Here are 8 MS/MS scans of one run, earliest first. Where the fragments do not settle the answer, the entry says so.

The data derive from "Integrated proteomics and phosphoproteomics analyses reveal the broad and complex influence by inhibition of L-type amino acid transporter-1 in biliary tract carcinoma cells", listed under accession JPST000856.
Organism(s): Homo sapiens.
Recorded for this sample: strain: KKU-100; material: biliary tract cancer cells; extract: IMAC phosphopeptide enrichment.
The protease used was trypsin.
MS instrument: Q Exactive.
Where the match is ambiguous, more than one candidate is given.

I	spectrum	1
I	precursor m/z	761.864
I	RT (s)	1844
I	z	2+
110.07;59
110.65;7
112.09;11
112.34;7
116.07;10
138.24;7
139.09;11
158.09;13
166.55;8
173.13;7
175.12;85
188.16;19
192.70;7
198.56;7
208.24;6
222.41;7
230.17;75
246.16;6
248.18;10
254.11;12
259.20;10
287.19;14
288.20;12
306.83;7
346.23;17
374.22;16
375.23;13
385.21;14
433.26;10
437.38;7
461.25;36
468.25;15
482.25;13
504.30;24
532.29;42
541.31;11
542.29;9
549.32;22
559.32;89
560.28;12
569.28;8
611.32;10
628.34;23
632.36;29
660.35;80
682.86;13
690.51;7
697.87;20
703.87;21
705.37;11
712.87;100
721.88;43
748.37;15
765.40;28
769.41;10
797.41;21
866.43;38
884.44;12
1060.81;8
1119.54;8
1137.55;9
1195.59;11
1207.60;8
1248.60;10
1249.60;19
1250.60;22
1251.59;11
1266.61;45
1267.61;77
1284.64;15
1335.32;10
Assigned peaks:
- parent-H3PO4 2+, 712.87
- y5, 559.32
- y1, 175.12
- b5, 660.35
- whole tag, 230.17
- imm(H), 110.07
- b4, 532.29
- b7-H3PO4, 866.43
- b3, 461.25
- a5, 632.36
- y7-H3PO4, 765.40
- a4, 504.30
- y6-H3PO4, 628.34
- b6, 797.41
- a2, 346.23
- b2, 374.22
- b1, 287.19
- int PSSL, 385.21
- y3, 375.23
- b8-H3PO4 2+, 482.25
- y1-NH3, 158.09
- y2, 288.20
- y5-H2O, 541.31
- imm(R-NH3), 112.09
- a3, 433.26
- a1, 259.20
- a6, 769.41
- y5-NH3, 542.29
- b10-H3PO4, 1137.55
- b10-H3PO4 2+, 569.28
Potential peptides: {"[TMT6plex]-GSSAQHS[Phospho]PSSLR": "95%"}

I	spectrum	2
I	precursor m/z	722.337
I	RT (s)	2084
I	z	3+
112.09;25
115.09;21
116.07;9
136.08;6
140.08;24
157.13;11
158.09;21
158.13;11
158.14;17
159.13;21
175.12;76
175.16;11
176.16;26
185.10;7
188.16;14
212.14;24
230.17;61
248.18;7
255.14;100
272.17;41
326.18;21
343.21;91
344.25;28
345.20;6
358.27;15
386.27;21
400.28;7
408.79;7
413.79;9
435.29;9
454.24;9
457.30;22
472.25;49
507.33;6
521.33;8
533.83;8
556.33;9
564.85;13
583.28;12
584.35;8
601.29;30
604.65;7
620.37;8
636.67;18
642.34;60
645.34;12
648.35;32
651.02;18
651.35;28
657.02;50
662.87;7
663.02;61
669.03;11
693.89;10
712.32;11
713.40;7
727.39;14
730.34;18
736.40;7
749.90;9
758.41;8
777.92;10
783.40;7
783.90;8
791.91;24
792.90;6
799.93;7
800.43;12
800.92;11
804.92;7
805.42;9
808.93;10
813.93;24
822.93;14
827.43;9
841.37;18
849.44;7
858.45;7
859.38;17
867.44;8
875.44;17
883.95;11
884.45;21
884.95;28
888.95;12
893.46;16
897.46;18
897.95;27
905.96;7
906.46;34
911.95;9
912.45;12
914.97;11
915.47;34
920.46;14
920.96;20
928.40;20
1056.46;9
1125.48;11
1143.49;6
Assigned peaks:
- y2-NH3, 255.14
- y3, 343.21
- y1, 175.12
- whole tag, 230.17
- y4, 472.25
- y2, 272.17
- y5, 601.29
- imm(R-NH3), 112.09
- b4-H3PO4 2+, 457.30
- y3-NH3, 326.18
- y1-NH3, 158.09
- b1, 386.27
- y8-H3PO4, 928.40
- y6, 730.34
- y7-H2O, 841.37
- y7, 859.38
- y5-H2O, 583.28
- y6-H2O, 712.32
- y4-H2O, 454.24
- y9-H3PO4, 1056.46
- b3-H3PO4 2+, 413.79
- b5-H3PO4 2+, 521.33
- y10-H3PO4, 1143.49
Potential peptides: {"[TMT6plex]-RK[TMT6plex]T[Phospho]SQS[Phospho]EEEEAPR": "95%"}

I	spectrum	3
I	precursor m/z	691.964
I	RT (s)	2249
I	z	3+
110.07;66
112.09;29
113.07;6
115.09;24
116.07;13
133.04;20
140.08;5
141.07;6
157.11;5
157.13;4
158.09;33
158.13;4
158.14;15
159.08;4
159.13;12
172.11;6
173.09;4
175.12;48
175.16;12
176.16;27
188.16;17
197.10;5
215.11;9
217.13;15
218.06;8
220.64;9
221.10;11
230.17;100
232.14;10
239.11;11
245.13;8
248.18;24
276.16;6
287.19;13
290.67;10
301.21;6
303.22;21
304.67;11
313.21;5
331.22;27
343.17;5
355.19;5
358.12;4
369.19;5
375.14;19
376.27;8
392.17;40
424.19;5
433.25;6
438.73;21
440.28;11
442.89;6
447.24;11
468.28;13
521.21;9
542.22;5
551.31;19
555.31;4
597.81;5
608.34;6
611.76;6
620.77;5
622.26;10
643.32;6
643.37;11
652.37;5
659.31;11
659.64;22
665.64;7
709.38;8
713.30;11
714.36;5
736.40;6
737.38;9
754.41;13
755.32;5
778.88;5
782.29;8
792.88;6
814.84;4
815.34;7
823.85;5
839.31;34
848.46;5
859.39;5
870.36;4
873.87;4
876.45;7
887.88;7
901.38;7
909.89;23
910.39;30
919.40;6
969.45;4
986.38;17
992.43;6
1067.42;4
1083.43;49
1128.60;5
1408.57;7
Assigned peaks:
- whole tag, 230.17
- imm(H), 110.07
- y9, 1083.43
- y1, 175.12
- y3, 392.17
- y7, 839.31
- y1-NH3, 158.09
- imm(R-NH3), 112.09
- b1, 331.22
- parent-H3PO4 3+ isotope, 659.64
- a1, 303.22
- imm(C(cam)), 133.04
- y3-NH3, 375.14
- b3-H3PO4, 551.31
- y8, 986.38
- int PF-CO, 217.13
- b2, 468.28
- y12 2+, 713.30
- b4-H3PO4 2+, 304.67
- a2, 440.28
- b6-H3PO4 2+, 447.24
- parent-H3PO4 3+, 659.31
- y5, 622.26
- y2, 232.14
- y4, 521.21
- b5-H3PO4, 737.38
- y2-NH3, 215.11
- y6, 782.29
- int GC[Carbamidomethyl], 218.06
- int PF, 245.13
- y12-NH3, 1408.57
- y10-NH3 2+, 611.76
- b4-H3PO4, 608.34
- b12-H3PO4 2+, 792.88
- b3-H3PO4 2+, 276.16
- b9-H3PO4 2+, 597.81
- y1-H2O, 157.11
- b5-H3PO4 2+, 369.19
- y9 2+, 542.22
- int GER, 343.17
Potential peptides: {"[TMT6plex]-THT[Phospho]GERPFGC[Carbamidomethyl]TEC[Carbamidomethyl]GR": "99%"}

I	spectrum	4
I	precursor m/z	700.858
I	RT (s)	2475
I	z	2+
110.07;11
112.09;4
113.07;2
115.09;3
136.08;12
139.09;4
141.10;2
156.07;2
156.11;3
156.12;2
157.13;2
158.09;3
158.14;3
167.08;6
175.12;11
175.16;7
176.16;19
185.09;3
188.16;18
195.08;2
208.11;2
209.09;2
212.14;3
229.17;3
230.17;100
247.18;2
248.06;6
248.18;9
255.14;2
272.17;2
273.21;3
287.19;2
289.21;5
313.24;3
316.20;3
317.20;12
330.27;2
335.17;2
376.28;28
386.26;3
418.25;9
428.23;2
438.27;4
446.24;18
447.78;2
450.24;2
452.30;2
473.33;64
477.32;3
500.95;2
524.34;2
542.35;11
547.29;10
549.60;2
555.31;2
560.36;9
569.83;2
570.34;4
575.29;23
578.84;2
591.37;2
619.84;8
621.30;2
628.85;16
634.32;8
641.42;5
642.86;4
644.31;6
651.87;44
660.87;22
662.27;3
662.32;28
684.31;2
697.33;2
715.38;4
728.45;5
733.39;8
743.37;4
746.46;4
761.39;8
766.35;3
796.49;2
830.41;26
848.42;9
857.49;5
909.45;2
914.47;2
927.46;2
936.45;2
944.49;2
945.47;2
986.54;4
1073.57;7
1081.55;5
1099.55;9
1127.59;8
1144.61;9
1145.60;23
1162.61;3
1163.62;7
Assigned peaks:
- whole tag, 230.17
- y2, 473.33
- parent-H3PO4 2+, 651.87
- b4, 662.32
- y1, 376.28
- b6-H3PO4, 830.41
- b3, 575.29
- b2, 446.24
- b1, 317.20
- y3-H3PO4, 542.35
- a3, 547.29
- a2, 418.25
- a5, 733.39
- a4, 634.32
- b5, 761.39
- b4-H2O, 644.31
- y5-H3PO4, 728.45
- a1, 289.21
- y4-H3PO4, 641.42
- y6-H3PO4, 857.49
- b5-H2O, 743.37
- y7-H3PO4, 986.54
- b2-H2O, 428.23
- b7-H3PO4, 927.46
Potential peptides: {"[TMT6plex]-SEESVS[Phospho]PK[TMT6plex]": "99%"}

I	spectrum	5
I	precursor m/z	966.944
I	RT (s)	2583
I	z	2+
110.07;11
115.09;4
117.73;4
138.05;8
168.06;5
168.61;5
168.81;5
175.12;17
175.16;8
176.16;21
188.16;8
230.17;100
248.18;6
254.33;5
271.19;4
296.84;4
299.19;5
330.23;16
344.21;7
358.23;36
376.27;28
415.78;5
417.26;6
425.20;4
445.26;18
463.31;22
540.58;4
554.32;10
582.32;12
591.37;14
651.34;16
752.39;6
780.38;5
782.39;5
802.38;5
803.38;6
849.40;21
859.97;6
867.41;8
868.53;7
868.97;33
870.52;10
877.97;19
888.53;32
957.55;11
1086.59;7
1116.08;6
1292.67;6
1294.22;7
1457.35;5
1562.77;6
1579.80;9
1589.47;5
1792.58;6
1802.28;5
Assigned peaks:
- whole tag, 230.17
- b1, 358.23
- y6, 888.53
- y1, 376.27
- y2, 463.31
- b2, 445.26
- a1, 330.23
- b4-H3PO4, 651.34
- y3, 591.37
- b3, 582.32
- y7-H3PO4, 957.55
- imm(H), 110.07
- y6-H2O, 870.52
- a3, 554.32
- y8-H3PO4, 1086.59
- a2, 417.26
- b5-H3PO4, 780.38
Potential peptides: {"[TMT6plex]-QSHS[Phospho]ES[Phospho]PSLQSK[TMT6plex]": "85%", "[TMT6plex]-QSHS[Phospho]ESPS[Phospho]LQSK[TMT6plex]": "10%"}

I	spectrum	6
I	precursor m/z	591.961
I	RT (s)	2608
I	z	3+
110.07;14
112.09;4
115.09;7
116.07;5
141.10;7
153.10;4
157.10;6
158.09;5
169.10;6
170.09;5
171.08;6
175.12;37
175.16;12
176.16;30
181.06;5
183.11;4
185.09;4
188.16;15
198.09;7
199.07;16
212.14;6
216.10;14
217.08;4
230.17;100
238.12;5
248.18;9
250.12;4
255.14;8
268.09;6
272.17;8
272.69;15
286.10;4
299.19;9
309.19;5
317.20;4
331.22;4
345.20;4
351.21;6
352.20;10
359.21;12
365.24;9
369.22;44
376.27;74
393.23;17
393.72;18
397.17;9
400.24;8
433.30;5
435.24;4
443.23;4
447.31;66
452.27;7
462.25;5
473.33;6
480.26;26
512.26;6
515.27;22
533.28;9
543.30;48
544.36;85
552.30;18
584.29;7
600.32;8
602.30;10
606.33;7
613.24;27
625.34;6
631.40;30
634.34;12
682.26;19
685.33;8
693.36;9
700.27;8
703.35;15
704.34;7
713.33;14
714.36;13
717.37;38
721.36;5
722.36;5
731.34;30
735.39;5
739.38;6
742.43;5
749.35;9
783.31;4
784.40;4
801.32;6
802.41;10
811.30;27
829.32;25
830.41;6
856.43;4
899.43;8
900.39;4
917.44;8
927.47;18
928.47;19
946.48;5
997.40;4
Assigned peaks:
- whole tag, 230.17
- y3, 544.36
- y1, 376.27
- y2, 447.31
- y4, 631.40
- b5-H3PO4, 731.34
- b3, 613.24
- b5-H2O, 811.30
- b5, 829.32
- b3-H3PO4, 515.27
- b4-H2O, 682.26
- y3 2+, 272.69
- b4-H3PO4, 602.30
- b2-H3PO4, 400.24
- b4, 700.27
- b7-H3PO4, 917.44
- b6-H3PO4, 830.41
- a5, 801.32
- y5-NH3, 742.43
- b7-H2O, 997.40
- b1, 317.20
Potential peptides: {"[TMT6plex]-ST[Phospho]DSEVSQSPAK[TMT6plex]": "65%", "[TMT6plex]-S[Phospho]TDSEVSQSPAK[TMT6plex]": "30%"}

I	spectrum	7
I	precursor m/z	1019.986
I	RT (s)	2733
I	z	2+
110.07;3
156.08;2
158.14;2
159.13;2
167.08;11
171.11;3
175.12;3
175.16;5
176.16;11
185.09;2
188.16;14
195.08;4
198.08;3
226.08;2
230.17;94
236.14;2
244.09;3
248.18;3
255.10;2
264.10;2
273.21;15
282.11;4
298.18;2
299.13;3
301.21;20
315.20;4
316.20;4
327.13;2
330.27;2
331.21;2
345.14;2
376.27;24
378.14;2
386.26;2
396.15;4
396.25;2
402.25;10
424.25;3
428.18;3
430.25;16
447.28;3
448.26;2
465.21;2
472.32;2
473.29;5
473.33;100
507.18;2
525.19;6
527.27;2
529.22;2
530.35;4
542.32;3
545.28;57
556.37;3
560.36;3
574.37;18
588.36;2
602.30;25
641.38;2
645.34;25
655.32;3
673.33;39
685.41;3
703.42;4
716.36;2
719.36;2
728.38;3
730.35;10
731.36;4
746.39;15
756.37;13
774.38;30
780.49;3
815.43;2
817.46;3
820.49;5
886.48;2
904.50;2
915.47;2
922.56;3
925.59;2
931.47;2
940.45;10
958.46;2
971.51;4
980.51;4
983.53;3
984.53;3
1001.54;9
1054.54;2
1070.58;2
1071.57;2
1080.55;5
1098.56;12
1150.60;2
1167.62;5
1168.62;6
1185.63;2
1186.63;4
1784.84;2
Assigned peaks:
- y2, 473.33
- whole tag, 230.17
- b3, 545.28
- b5, 673.33
- a5, 645.34
- b4, 602.30
- y1, 376.27
- b1, 301.21
- y3, 574.37
- b2, 430.25
- a1, 273.21
- b6-H3PO4, 756.37
- int PS-H2O, 167.08
- a2, 402.25
- b8-H3PO4, 940.45
- y7, 1001.54
- y9-H2O isotope, 1168.62
- y9-H2O, 1167.62
- y4, 703.42
- int PSNE, 428.18
- y3-H2O, 556.37
- y4-H2O, 685.41
- y7-H2O isotope, 984.53
- y5, 817.46
- int NE, 244.09
- y7-H2O, 983.53
- b5-H2O, 655.32
- int PSN, 299.13
- int NET-H2O, 327.13
- int NET, 345.14
- y6, 904.50
- y6-H2O, 886.48
- y9, 1185.63
- int NE-H2O, 226.08
- int PS, 185.09
- b3-H2O, 527.27
- int PSNET, 529.22
Potential peptides: {"[TMT6plex]-AEDGAT[Phospho]PSPSNETPK[TMT6plex]": "90%", "[TMT6plex]-AEDGATPS[Phospho]PSNETPK[TMT6plex]": "10%"}

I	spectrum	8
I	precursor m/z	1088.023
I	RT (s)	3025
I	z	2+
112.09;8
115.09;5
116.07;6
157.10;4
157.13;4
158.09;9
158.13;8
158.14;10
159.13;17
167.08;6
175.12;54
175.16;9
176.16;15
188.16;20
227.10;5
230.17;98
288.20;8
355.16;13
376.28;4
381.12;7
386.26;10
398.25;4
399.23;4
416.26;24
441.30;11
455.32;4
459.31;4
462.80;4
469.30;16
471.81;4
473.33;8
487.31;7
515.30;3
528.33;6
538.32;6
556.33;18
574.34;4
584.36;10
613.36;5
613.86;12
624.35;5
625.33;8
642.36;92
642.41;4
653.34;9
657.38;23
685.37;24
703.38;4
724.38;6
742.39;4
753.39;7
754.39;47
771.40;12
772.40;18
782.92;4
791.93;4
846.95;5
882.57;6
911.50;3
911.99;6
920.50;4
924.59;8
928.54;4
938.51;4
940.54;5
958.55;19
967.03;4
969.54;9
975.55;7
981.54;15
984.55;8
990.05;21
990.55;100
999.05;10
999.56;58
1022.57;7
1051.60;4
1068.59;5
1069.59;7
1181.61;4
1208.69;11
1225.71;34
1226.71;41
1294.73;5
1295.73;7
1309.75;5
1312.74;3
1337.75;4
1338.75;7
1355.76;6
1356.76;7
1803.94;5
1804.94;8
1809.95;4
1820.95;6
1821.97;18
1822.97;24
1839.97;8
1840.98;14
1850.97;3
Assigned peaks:
- whole tag, 230.17
- y5, 642.36
- y1, 175.12
- y8 isotope, 1226.71
- y8, 1225.71
- y3, 416.26
- b4-H3PO4, 685.37
- b3-H3PO4, 556.33
- b2-H2O, 469.30
- int PEQ, 355.16
- y6, 771.40
- int PK[TMT6plex]E, 584.36
- y1-NH3, 158.09
- imm(R-NH3), 112.09
- y5-NH3, 625.33
- y2, 288.20
- b2, 487.31
- y6-H2O, 753.39
- y9-H3PO4 isotope, 1295.73
- y8 2+, 613.36
- y9-H3PO4, 1294.73
- y5-H2O, 624.35
- a2, 459.31
- int PK[TMT6plex]EPEQ, 938.51
- y3-NH3, 399.23
- y3-H2O, 398.25
Potential peptides: {"[Acetyl]-SK[TMT6plex]S[Phospho]ES[Phospho]PK[TMT6plex]EPEQLR": "90%"}